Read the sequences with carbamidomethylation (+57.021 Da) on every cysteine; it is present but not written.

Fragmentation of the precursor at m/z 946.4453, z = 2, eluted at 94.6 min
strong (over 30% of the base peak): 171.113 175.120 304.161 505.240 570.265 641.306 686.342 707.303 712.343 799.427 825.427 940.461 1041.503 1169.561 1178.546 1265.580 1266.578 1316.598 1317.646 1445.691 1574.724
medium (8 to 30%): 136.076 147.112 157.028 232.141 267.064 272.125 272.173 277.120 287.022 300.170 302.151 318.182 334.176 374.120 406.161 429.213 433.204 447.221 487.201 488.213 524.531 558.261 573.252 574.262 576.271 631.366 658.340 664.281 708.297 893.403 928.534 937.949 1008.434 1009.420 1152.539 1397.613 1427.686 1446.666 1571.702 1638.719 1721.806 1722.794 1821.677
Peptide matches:
  [+42.0106]-KFEEFQTDLAAHEER, probability 90%
Modifications: acetylation on the N-terminus
Elemental formula: C83H122N22O29
Precursor mass error: +0.7 ppm
Matched intensity: 51%
Bond coverage: 14 of 14
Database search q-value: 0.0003
Taxon: Mus musculus
Stretches of unproven order: none
Matched peaks:
- 171.113: b1+
- 175.120: y1+
- 277.120: int FE
- 300.170: b2-H2O+
- 304.161: y2+
- 318.182: b2+
- 406.161: int FEE
- 429.213: b3-H2O+
- 433.204: y3+
- 447.221: b3+
- 558.261: b4-H2O+
- 570.265: y4+
- 576.271: b4+
- 641.306: y5+
- 712.343: y6+
- 825.427: y7+
- 937.949: precursor-NH3++
- 940.461: y8+
- 1041.503: y9+
- 1152.539: y10-NH3+
- 1169.561: y10+
- 1427.686: y12-H2O+
- 1445.691: y12+
- 1571.702: b13-NH3+
- 1574.724: y13+
- 1721.806: y14+

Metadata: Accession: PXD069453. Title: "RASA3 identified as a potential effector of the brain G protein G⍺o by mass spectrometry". Organism: Mus musculus. Experimental condition: material: whole brain lysate immunoprecipitate; treatment: anti-Gαo IP, GTPγS; dose: 100 µM nucleotide; extract: gel plug in-gel tryptic digest. Digest: trypsin. Acquisition details: instrument Q Exactive Plus, fragmentation HCD.